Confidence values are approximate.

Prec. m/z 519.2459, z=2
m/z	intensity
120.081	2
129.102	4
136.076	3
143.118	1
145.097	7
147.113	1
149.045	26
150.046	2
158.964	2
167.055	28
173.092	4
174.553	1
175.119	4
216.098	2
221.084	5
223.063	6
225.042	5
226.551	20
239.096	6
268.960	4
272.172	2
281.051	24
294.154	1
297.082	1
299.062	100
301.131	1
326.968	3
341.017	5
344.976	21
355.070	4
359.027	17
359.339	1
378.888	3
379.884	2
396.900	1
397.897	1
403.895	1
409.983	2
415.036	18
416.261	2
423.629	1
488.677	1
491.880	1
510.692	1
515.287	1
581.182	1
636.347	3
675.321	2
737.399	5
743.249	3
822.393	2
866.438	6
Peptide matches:
- SQFC(+57.02)AAPTR: high
Elemental formula: C43H68N14O14S; Intensity explained: 3%; Cleavages seen: 3 of 8; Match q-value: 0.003; Neutral mass: 1036.477 Da
Matched peaks: 175.119 -> y1 +R, 675.321 -> y6, 822.393 -> y7 +F, 216.098 -> b2 +SQ, 120.081 -> F immonium
Probably co-isolated: TAETGYIQR (2+, m/z 519.76): 173.092 -> b2, 416.261 -> y3, 636.347 -> y5, 737.399 -> y6, 866.438 -> y7

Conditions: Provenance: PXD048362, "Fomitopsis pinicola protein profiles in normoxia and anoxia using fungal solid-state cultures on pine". The biological material was derived from Fomitopsis pinicola. enzyme=trypsin. MS instrument: Orbitrap Exploris 480.